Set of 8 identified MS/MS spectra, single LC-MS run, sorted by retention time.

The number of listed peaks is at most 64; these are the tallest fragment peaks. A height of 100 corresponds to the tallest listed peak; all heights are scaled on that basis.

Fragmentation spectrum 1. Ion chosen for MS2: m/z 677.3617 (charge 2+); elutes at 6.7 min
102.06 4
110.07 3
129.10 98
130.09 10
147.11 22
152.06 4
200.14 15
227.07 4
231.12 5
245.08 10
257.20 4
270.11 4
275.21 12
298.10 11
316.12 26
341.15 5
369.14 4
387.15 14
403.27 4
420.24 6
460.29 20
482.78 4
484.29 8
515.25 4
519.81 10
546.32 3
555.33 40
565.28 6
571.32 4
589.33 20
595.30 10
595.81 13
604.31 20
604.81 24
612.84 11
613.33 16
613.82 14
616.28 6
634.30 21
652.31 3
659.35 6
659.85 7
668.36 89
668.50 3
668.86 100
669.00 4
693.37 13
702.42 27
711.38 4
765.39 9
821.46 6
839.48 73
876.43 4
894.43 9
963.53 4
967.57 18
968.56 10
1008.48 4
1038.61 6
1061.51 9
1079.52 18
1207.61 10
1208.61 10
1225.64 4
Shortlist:
1) EDAAKHLEGGAKK (prob. 0.99)
Theoretical neutral mass: 1352.7048 Da
Precursor mass error: +3.0 ppm
Fragment ions:
102.06	a1
110.07	Imm-H
129.10	y1-H2O
130.09	y1-NH3
147.11	y1
200.14	AK internal
227.07	b2-H2O
245.08	b2
257.20	y2-H2O
275.21	y2
298.10	b3-H2O
316.12	b3
369.14	b4-H2O
387.15	b4
403.27	y4
420.24	y8^2
460.29	y5
484.29	y9^2
515.25	b5
519.81	y10^2
546.32	y11-H2O^2
555.33	y11^2
571.32	y6-H2O
589.33	y6
595.30	b12-H2O^2
595.81	b12-H2O^2 iso1
604.31	b12^2
604.81	b12^2 iso1
612.84	y12^2
634.30	b6-H2O
652.31	b6
668.36	parent-H2O^2
668.86	parent-NH3^2
702.42	y7
765.39	b7
821.46	y8-H2O
839.48	y8
876.43	b8-H2O
894.43	b8
967.57	y9
1008.48	b10
1038.61	y10
1061.51	b11-H2O
1079.52	b11
1207.61	b12
1208.61	b12 iso1

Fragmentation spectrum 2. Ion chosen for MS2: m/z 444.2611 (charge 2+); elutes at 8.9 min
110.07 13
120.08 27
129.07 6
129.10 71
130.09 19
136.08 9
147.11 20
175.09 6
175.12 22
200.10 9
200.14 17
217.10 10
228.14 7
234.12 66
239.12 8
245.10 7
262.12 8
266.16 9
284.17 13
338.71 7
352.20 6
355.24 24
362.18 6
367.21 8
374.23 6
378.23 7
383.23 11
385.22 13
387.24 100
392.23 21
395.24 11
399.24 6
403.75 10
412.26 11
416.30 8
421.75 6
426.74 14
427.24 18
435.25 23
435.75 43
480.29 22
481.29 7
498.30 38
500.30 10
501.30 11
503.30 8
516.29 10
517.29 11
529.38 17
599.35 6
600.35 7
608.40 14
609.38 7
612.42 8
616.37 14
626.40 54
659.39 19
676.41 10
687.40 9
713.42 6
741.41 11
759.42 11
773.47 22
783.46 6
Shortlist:
1) NFKLTHK (prob. 0.99)
Theoretical neutral mass: 886.5025 Da
Precursor mass error: +5.8 ppm
Fragment ions:
110.07	Imm-H
120.08	Imm-F
129.10	y1-H2O
130.09	y1-NH3
147.11	y1
234.12	a2
239.12	TH internal
245.10	b2-NH3
262.12	b2
266.16	y2-H2O
284.17	y2
352.20	LTH internal
367.21	y3-H2O
378.23	y6-H2O^2
385.22	y3
387.24	y6^2
435.25	parent-H2O^2
435.75	parent-NH3^2
480.29	y4-H2O
498.30	y4
503.30	b4
608.40	y5-H2O
609.38	y5-NH3
626.40	y5
713.42	a6
741.41	b6
773.47	y6

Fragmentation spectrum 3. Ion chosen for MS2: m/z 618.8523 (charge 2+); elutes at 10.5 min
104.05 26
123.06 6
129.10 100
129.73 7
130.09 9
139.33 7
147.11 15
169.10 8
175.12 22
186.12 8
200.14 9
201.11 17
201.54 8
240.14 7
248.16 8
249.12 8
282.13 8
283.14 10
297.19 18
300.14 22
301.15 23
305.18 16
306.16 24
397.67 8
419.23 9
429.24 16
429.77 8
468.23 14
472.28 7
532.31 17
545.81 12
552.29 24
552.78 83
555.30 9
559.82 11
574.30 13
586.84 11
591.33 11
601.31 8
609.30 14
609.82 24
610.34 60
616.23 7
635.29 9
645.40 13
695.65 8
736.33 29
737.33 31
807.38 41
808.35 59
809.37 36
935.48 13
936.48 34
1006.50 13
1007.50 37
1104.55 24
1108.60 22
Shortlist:
1) KGDKYILNGTK (prob. 0.99)
Theoretical neutral mass: 1235.6874 Da
Precursor mass error: +2.1 ppm
Fragment ions:
129.10	y1-H2O
130.09	y1-NH3
147.11	y1
169.10	b2-NH3
186.12	b2
248.16	y2
283.14	b3-H2O
301.15	b3
305.18	y3
419.23	y4
429.24	b4
532.31	y5
574.30	b5-H2O
610.34	parent-NH3^2
645.40	y6
1108.60	y10

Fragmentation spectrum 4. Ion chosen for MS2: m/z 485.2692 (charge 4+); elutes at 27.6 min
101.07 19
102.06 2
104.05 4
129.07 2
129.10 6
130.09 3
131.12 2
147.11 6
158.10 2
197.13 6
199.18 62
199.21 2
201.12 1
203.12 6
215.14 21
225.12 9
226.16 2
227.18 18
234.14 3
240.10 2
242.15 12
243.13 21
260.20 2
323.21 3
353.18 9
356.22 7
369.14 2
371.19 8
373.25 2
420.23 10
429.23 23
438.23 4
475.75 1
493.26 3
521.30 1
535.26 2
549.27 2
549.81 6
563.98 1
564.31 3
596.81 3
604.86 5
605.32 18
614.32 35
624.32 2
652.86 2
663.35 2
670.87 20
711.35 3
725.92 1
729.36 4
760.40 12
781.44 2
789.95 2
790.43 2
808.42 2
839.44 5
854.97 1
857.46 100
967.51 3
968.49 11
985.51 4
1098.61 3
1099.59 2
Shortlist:
1) MVEQELPKYFKVGEIK (prob. 0.90)
Theoretical neutral mass: 1937.0332 Da
Precursor mass error: +7.5 ppm
Fragment ions:
101.07	Imm-Q
102.06	Imm-E
104.05	Imm-M
129.10	y1-H2O
130.09	y1-NH3
147.11	y1
203.12	a2
260.20	y2
429.23	y4-NH3
604.86	y10^2
624.32	b10-H2O^2
725.92	y12^2
781.44	y13-NH3^2
789.95	y13^2
Likely co-fragmented peptide: LLEIQPPKDWSK (3+), giving b2 227.18, y2 234.14, b3 356.22, y3 420.23, y4 535.26, y5 663.35, y6 760.40, y7 857.46, y8 985.51

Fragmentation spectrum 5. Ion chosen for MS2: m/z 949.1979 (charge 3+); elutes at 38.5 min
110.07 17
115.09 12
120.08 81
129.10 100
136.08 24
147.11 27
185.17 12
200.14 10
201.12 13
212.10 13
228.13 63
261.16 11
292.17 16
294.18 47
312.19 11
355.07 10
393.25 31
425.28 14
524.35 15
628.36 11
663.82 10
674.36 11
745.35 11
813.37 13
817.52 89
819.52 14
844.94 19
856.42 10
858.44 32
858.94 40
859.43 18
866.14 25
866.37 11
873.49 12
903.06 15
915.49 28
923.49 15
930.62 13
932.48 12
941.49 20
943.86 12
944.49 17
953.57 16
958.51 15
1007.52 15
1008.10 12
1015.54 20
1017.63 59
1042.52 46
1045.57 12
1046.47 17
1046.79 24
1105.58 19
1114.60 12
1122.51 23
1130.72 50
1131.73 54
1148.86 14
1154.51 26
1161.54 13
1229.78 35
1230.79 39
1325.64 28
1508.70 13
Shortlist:
1) LNVDENQKTPADYKVISIPTLIVFK (prob. 0.99)
Theoretical neutral mass: 2844.5637 Da
Precursor mass error: +2.9 ppm
Fragment ions:
120.08	Imm-F
129.10	y1-H2O
136.08	Imm-Y
147.11	y1
200.14	a2
201.12	IS internal
228.13	b2
292.17	YK internal
294.18	y2
312.19	IPT internal
393.25	y3
425.28	IPTL internal
524.35	PTLIV internal
813.37	b7
817.52	y7
858.44	b15^2
858.94	b15^2 iso1
873.49	y23^3
930.62	y8
1008.10	y18-H2O^2
1017.63	y9
1042.52	b9
1105.58	b20-NH3^2
1130.72	y10
1131.73	y10 iso1
1229.78	y11
1230.79	y11 iso1
1325.64	b12

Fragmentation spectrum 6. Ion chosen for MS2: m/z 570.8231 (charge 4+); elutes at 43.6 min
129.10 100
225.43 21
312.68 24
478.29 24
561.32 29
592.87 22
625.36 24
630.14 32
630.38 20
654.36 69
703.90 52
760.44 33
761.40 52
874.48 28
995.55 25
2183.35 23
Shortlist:
1) RFASVAELVAQIQKDIHQAR (prob. 0.90)
Theoretical neutral mass: 2279.2498 Da
Precursor mass error: +5.9 ppm
Fragment ions:
312.68	y5^2
561.32	b5
654.36	y11^2
703.90	y12^2
760.44	y13^2
761.40	b7
874.48	b8
995.55	y8

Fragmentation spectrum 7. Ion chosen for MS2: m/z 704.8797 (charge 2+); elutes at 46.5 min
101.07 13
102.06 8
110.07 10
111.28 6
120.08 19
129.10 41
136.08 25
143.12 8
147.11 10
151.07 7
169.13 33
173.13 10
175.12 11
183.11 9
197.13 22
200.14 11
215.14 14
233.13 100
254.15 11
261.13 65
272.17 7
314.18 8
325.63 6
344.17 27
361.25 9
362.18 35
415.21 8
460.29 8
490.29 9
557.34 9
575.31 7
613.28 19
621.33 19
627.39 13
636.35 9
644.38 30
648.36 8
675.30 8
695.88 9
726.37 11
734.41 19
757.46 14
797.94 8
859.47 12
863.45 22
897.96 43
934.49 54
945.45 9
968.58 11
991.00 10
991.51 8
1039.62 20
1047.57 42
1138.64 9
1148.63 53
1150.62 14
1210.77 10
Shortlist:
1) M[+15.9949]LTLAEIMETIK (prob. 0.99)
Theoretical neutral mass: 1407.7353 Da
Precursor mass error: +6.8 ppm
Fragment ions:
102.06	Imm-E
129.10	y1-H2O
147.11	y1
197.13	b2-CH4SO
215.14	LT internal
233.13	a2
261.13	b2
344.17	b3-H2O
361.25	y3
362.18	b3
490.29	y4
621.33	y5
695.88	parent-H2O^2
734.41	y6
863.45	y7
934.49	y8
1047.57	y9
1148.63	y10

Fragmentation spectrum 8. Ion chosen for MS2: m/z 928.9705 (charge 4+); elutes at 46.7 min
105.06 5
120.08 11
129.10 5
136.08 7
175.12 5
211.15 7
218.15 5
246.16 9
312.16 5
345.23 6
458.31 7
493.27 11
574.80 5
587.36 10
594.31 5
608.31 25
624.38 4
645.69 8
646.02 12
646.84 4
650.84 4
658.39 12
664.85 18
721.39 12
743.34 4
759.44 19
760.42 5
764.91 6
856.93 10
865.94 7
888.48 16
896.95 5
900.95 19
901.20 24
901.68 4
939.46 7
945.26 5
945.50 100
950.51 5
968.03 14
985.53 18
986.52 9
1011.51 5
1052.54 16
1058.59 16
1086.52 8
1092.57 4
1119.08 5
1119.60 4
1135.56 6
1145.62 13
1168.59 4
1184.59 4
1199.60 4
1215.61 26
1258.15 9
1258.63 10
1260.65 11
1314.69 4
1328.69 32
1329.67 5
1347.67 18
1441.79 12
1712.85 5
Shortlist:
1) IPVDQEGAEFLFMWDPREIKYYPQDVQSIAK (prob. 0.90)
Theoretical neutral mass: 3711.8283 Da
Precursor mass error: +6.6 ppm
Fragment ions:
120.08	Imm-F
129.10	y1-H2O
136.08	Imm-Y
211.15	b2
218.15	y2
493.27	y9^2
574.80	y10^2
645.69	y16^3
646.02	y16^3 iso1
760.42	y7
888.48	y8
939.46	b9
968.03	y16^2
985.53	y9
1086.52	b10
1199.60	b11

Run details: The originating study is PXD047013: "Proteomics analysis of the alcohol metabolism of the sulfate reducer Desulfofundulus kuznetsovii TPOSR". Taxon: Desulfofundulus sp. TPOSR. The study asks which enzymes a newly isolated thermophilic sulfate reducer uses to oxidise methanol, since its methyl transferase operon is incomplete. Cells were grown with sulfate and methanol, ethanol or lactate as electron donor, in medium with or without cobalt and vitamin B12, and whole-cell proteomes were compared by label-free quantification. Experimental condition: strain: TPOSR (DSM 110707); genome: GCF_011393055.1; material: cells; treatment: lactate (20 mM) as electron donor; time: mid-exponential phase. The protein sample was treated with trypsin for digestion. Measured on Orbitrap Exploris 480 (HCD).